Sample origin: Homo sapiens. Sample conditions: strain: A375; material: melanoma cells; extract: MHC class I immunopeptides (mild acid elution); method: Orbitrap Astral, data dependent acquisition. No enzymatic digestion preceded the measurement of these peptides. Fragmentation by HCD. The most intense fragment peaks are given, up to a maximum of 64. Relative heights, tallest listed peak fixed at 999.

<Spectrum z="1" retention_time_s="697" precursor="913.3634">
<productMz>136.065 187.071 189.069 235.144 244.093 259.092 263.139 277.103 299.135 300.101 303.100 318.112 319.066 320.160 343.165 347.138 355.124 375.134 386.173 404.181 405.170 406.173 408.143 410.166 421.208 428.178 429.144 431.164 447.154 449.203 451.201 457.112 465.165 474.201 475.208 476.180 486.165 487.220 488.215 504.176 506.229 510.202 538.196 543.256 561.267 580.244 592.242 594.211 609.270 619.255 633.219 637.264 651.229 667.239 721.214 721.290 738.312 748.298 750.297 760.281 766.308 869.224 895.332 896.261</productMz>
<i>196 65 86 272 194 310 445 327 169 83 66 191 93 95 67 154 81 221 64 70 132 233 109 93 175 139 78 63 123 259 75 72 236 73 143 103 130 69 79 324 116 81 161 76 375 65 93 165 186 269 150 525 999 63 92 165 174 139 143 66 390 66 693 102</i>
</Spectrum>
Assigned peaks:
| m/z | ion |
|---|---|
| 187.071 | int GE |
| 189.069 | int GM |
| 235.144 | a2 |
| 244.093 | int GEG |
| 259.092 | y2-H2O |
| 263.139 | b2 |
| 277.103 | y2 |
| 300.101 | int EGM-H2O |
| 318.112 | int EGM |
| 320.160 | b3 |
| 343.165 | int VGEG |
| 375.134 | int GEGM |
| 408.143 | y3 |
| 421.208 | a4 |
| 447.154 | y4-H2O |
| 449.203 | b4 |
| 465.165 | y4 |
| 488.215 | b5-H2O |
| 506.229 | b5 |
| 594.211 | y5 |
| 609.270 | a6 |
| 619.255 | b6-H2O |
| 633.219 | y6-H2O |
| 637.264 | b6 |
| 651.229 | y6 |
| 738.312 | a7 |
| 748.298 | b7-H2O |
| 750.297 | y7 |
| 766.308 | b7 |
Candidates, best first:
1) YVGEGMEE | 99%
Modified residues: none; Mass error: +2.9 ppm; Explained intensity: 58%; Bonds covered: 7 of 7; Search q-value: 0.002